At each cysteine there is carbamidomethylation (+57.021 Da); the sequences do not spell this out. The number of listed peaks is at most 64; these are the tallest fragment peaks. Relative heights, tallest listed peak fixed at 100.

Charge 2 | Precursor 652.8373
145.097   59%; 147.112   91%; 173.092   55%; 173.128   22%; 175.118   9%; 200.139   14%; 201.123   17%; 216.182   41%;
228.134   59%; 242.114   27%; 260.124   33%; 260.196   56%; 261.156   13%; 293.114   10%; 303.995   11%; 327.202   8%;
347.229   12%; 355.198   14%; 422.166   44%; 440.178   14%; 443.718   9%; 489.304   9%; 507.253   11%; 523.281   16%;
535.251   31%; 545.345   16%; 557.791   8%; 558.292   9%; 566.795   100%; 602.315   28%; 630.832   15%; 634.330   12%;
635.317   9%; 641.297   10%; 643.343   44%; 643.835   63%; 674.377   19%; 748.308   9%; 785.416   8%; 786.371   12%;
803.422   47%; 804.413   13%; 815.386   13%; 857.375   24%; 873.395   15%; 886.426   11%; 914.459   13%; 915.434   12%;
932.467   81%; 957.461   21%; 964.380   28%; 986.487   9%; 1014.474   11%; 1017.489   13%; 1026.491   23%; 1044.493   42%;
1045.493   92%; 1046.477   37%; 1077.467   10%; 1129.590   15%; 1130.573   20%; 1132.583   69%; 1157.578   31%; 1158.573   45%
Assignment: TASLEEEREIK, 99%
Modifications: none | Chemical formula: C54H93N15O22 | Calculated mass: 1303.6620 Da | Matched intensity: 59% | Bond coverage: 9 of 10 | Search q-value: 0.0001 | Protein's organism: Bos taurus | Observed mass: 1303.660 Da | Residues the ladder does not order: R8-E9
Assigned peaks: 147.112 = y1, 260.196 = y2, 545.345 = y4, 674.377 = y5, 803.422 = y6, 932.467 = y7, 523.281 = y8(2+), 1132.583 = y9, 566.795 = y9(2+), 602.315 = y10(2+), 173.092 = b2, 260.124 = b3, 1045.493 = b9, 1158.573 = b10, 785.416 = y6-H2O, 914.459 = y7-H2O, 915.434 = y7-NH3, 557.791 = y9-H2O(2+), 242.114 = b3-H2O, 355.198 = b4-H2O, 145.097 = a2, 1017.489 = a9, 1130.573 = a10, 643.835 = parent-H2O(2+), 173.128 = internal SL-CO, 201.123 = internal SL, 558.292 = y9-H2O(2+) M+1

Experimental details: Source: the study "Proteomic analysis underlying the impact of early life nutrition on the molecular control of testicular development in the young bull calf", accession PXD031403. This one is from Bos taurus. The digestion used trypsin. MS instrument: Q Exactive | fragmentation: HCD.